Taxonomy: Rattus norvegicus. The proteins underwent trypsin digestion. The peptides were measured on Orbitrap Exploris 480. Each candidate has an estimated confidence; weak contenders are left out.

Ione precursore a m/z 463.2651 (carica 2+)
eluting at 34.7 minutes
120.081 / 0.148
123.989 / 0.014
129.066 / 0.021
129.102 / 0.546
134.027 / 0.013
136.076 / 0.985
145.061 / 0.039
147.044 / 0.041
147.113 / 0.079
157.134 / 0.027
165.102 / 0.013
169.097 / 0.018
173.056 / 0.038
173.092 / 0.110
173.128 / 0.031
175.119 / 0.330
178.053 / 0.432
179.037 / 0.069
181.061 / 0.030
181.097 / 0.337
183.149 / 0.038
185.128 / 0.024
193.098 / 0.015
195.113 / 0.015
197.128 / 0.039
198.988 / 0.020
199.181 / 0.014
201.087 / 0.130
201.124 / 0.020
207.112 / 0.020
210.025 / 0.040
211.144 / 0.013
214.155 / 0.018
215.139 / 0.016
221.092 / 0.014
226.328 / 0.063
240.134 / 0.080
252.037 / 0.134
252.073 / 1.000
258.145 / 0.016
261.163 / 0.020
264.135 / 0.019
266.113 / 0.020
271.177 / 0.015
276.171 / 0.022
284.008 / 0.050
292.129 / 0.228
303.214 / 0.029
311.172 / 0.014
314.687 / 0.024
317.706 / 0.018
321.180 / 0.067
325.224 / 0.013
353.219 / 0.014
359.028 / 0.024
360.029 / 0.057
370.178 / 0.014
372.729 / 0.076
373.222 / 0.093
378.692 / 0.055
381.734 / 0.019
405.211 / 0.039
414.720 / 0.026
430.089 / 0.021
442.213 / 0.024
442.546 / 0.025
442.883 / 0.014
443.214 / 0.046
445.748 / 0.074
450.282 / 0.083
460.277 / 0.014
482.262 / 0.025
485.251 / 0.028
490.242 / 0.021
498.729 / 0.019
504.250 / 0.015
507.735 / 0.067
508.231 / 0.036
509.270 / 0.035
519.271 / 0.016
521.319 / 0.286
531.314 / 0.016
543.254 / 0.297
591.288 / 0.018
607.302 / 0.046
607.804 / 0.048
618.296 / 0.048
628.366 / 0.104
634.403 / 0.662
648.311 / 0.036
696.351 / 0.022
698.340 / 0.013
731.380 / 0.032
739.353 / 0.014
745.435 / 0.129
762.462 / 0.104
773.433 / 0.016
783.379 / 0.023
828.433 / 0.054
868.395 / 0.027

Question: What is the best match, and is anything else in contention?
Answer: YQLAFKR
Probability correct: 99%

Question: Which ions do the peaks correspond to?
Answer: imm(F) 120.081, imm(Y) 136.076, y1 175.119, y4^2+ 261.163, a2 264.135, b2 292.129, y2 303.214, y5^2+ 317.706, y6-NH3^2+ 373.222, y6^2+ 381.734, b3 405.211, y3 450.282, y4 521.319, y5 634.403, y6-NH3 745.435, y6 762.462

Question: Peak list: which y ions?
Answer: y1, y2, y3, y4, y5 and y6.

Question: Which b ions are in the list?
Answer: b2 and b3.

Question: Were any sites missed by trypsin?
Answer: It contains 1, located after K6.